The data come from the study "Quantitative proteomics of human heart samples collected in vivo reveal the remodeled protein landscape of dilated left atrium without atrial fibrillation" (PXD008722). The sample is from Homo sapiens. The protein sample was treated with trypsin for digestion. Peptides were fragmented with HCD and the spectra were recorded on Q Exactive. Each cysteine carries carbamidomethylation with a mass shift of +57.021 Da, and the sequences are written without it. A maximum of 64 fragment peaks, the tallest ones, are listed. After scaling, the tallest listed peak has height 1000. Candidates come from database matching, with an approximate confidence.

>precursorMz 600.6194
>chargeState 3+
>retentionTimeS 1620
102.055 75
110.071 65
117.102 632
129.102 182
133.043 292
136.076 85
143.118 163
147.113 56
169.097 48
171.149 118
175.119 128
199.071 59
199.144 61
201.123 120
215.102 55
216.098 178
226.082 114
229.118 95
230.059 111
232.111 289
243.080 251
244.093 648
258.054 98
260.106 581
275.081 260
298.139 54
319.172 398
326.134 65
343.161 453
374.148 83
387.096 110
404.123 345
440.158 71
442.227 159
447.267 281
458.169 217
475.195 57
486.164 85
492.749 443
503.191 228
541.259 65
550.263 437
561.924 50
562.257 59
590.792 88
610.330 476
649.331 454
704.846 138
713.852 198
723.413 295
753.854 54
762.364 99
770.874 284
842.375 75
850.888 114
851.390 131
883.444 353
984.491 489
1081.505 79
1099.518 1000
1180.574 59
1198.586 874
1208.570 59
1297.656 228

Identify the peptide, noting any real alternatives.
VCNEVVDTCLYKGSR - almost certain

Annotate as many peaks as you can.
102.06: imm(E)
133.04: imm(C(cam))
136.08: imm(Y)
171.15: int VV-CO
175.12: y1
199.14: int VV
201.12: int EV-CO
215.10: int VD
216.10: int NE-CO
226.08: int NE-H2O
229.12: int EV
232.11: a2
244.09: int NE
260.11: b2
275.08: int CN
319.17: y3
343.16: int NEV
374.15: b3
404.12: int CNE
442.23: y7(2+)
447.27: y4
475.20: a4
486.16: b4-NH3
492.75: y8(2+)
503.19: b4
541.26: y9-H2O(2+)
550.26: y9(2+)
590.79: y10-H2O(2+)
610.33: y5
649.33: y11(2+)
704.85: y12-H2O(2+)
713.85: y12(2+)
723.41: y6
762.36: y13-NH3(2+)
770.87: y13(2+)
842.38: y14-NH3(2+)
850.89: y14(2+)
851.39: y14(2+) 13C
883.44: y7
984.49: y8
1081.51: y9-H2O
1099.52: y9
1180.57: y10-H2O
1198.59: y10
1297.66: y11

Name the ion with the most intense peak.
It is y9 at m/z 1099.518: the last 9 residues (DTCLYKGSR), charge 1+.

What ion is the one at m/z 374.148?
That's b3 at m/z 374.148, in other words the first 3 residues (VCN), charge 1+.

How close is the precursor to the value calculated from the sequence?
Since the calculated m/z is 600.6187, the error works out to +1.2 ppm.

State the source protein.
Protein phosphatase 1A (PPM1A, P35813), residues 267 to 281.